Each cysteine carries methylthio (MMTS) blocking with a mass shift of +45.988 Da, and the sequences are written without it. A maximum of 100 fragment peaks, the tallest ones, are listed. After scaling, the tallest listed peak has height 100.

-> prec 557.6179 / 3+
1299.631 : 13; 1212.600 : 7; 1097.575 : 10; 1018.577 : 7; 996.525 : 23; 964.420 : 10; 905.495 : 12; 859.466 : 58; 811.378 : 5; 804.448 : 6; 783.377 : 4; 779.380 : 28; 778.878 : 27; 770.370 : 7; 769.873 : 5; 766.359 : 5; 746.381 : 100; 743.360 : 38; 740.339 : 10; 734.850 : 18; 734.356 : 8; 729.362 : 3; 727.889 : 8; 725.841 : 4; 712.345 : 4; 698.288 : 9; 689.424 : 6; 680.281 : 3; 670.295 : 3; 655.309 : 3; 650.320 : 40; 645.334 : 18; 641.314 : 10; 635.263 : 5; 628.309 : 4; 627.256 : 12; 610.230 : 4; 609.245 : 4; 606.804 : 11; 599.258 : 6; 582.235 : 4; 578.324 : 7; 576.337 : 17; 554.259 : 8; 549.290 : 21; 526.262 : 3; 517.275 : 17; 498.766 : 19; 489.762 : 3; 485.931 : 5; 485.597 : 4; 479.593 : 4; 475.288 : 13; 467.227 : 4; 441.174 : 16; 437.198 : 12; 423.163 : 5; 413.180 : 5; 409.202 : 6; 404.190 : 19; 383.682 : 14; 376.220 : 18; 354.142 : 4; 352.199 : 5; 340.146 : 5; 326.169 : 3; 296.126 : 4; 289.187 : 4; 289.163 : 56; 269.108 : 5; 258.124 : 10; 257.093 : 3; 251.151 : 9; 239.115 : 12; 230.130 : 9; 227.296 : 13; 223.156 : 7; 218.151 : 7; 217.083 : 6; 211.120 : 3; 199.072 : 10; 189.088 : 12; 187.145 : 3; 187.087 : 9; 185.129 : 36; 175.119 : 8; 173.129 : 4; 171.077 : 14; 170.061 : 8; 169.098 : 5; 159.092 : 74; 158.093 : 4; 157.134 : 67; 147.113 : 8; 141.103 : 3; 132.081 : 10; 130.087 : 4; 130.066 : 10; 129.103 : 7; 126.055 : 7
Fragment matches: 129.103 y1-H2O, 130.087 y1-NH3, 147.113 y1, 189.088 a2, 199.072 b2-H2O, 217.083 b2, 218.151 y2, 289.187 y3, 296.126 b3-H2O, 376.220 y4, 383.682 b7++, 475.288 y5, 485.597 y14+++, 485.931 y14+++ M+1, 576.337 y6, 578.324 y11++, 635.263 b6-H2O, 689.424 y7, 727.889 y14++, 766.359 b7, 804.448 y8, 905.495 y9, 964.420 b9-H2O, 1018.577 y10
Suggested sequence: ESPAMHITDLTVSAAK, good
Modified residues: none
Precursor mass error: -1.6 ppm
Explained intensity: 16%
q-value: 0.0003
Measured neutral mass: 1669.832 Da
Probably mixed in: IAWSDTHITQIDGGR (3+), giving 175.119 y1, 185.129 b2, 289.163 y3, 404.190 y4, 517.275 y5, 645.334 y6, 746.381 y7, 811.378 b7, 859.466 y8, 996.525 y9, 1097.575 y10, 1212.600 y11, 1299.631 y12

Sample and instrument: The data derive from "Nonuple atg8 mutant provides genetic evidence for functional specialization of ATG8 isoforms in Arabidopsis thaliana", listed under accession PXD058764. Organism of origin: Arabidopsis thaliana. Sample conditions: strain: Col-0; material: seedlings, 7-day-old; extract: streptavidin pull-down of biotinylated proteins, on-bead trypsin digest. Proteins were digested with trypsin. MS2 spectra: HCD, acquired on Orbitrap Exploris 480.